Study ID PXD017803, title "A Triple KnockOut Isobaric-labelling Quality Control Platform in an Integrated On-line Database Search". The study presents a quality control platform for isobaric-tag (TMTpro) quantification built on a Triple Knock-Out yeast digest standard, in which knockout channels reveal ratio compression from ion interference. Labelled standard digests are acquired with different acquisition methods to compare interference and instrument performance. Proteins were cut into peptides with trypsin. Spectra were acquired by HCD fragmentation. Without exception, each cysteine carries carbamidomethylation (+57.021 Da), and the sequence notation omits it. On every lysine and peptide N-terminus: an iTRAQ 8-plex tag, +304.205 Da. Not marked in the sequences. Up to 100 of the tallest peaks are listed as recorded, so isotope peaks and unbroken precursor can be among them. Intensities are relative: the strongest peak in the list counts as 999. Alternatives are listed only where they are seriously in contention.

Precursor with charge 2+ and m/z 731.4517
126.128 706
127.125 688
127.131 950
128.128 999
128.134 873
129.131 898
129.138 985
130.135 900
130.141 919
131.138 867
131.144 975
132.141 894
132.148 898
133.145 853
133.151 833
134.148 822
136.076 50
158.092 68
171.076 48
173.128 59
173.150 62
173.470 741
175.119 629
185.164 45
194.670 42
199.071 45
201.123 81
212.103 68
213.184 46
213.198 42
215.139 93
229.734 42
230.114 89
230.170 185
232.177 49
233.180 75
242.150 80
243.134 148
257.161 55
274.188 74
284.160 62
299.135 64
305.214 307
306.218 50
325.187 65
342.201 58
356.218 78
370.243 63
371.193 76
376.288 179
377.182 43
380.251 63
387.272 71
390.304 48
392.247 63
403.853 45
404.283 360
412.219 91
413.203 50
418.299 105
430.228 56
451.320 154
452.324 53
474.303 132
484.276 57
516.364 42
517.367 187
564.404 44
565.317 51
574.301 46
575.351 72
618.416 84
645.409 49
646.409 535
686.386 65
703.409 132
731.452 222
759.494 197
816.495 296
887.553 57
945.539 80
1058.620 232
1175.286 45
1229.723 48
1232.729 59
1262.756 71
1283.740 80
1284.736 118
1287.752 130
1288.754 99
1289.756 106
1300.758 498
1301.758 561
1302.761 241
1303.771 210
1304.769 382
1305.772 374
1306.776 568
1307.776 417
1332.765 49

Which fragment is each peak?
158.092 = y1-17; 175.119 = y1; 257.161 = y2-17; 274.188 = y2; 305.214 = whole tag; 306.218 = whole tag M+1; 356.218 = internal LEI; 370.243 = y3-17; 371.193 = internal EIQ; 376.288 = a1; 387.272 = y3; 404.283 = b1; 430.228 = internal IQTS; 474.303 = y4; 484.276 = internal LEIQ; 517.367 = b2; 575.351 = y5; 618.416 = a3; 646.409 = b3; 686.386 = y6-17; 703.409 = y6; 731.452 = precursor^2; 759.494 = b4; 816.495 = y7; 887.553 = b5; 945.539 = y8; 1058.620 = y9

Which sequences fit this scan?
VLEIQTSLVR
How sure: 99%